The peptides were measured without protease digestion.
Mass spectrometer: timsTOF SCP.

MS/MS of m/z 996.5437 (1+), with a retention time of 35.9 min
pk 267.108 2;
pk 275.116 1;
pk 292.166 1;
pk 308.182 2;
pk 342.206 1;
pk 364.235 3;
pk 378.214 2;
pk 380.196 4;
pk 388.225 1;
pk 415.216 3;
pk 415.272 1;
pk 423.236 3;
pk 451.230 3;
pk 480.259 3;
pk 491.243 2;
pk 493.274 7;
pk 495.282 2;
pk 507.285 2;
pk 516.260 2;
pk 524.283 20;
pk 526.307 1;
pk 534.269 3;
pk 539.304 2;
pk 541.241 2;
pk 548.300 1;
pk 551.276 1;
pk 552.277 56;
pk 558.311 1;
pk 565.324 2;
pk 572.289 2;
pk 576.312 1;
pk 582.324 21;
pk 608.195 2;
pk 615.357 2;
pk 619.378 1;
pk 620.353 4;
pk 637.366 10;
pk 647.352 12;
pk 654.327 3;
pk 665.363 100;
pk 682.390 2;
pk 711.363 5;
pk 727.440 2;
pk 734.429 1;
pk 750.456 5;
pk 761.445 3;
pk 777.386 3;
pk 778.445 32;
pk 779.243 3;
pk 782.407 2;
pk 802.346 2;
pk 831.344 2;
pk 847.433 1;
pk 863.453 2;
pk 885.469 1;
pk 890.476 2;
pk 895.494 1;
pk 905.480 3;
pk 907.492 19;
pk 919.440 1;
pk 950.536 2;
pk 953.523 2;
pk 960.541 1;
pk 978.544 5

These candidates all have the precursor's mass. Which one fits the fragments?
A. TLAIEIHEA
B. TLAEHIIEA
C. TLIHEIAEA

Result: B, TLAEHIIEA. Matched ions (b and y): 5 for A, 9 for B and 4 for C.

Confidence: almost certain
Peak identities:
267.108: internal EH
364.235: internal HII
380.196: internal EHI
415.216: b4
451.230: internal LAEH
493.274: internal EHII
524.283: a5
534.269: b5-H2O
552.277: b5
582.324: y5
637.366: a6
647.352: b6-H2O
665.363: b6
711.363: y6
750.456: a7
778.445: b7
782.407: y7
895.494: y8
907.492: b8
978.544: precursor-H2O